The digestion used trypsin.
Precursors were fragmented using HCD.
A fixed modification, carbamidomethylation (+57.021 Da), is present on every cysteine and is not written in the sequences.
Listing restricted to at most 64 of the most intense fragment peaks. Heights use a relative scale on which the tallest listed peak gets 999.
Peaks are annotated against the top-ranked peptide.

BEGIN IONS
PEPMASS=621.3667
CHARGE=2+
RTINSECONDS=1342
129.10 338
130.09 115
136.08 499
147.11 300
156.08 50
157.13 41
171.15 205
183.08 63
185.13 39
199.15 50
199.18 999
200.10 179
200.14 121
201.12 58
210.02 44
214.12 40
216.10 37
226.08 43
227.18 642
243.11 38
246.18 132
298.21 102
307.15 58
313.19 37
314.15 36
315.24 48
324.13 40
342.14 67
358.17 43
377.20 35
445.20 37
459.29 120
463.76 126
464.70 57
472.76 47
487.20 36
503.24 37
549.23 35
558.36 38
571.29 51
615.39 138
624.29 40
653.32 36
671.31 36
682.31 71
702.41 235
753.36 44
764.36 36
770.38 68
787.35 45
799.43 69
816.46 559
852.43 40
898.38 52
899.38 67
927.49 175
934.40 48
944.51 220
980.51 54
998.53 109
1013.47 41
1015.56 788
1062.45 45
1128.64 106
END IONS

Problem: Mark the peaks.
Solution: y1+ at 147.11, y2+ at 246.18, y4+ at 459.29, y5+ at 558.36, y6+ at 615.39, y7+ at 702.41, y8+ at 816.46, y9+ at 944.51, y9++ at 472.76, y10+ at 1015.56, y11+ at 1128.64, b2+ at 227.18, b3+ at 298.21, y1-H2O+ at 129.10, y1-NH3+ at 130.09, y8-NH3+ at 799.43, y9-NH3+ at 927.49, y9-H2O++ at 463.76, y10-NH3+ at 998.53, a2+ at 199.18, int(LA-CO) at 157.13, int(VV-CO) at 171.15, int(LA) at 185.13, int(VV) at 199.15, int(AQ) at 200.10, int(VN) at 214.12, int(QN) at 243.11, int(LAQ) at 313.19, int(AQN) at 314.15, int(NSGV) at 358.17

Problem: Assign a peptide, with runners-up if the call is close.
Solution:
- ILAQNSGVNVVK [99%]

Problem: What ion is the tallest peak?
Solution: The signal at m/z 199.18 corresponds to a2+, namely the first 2 residues (IL), charge 1+, minus CO.

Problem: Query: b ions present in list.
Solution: b2 and b3.

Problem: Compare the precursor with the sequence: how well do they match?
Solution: m/z (calc) = 621.3642; error = +4.0 ppm.

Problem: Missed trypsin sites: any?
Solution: No, none.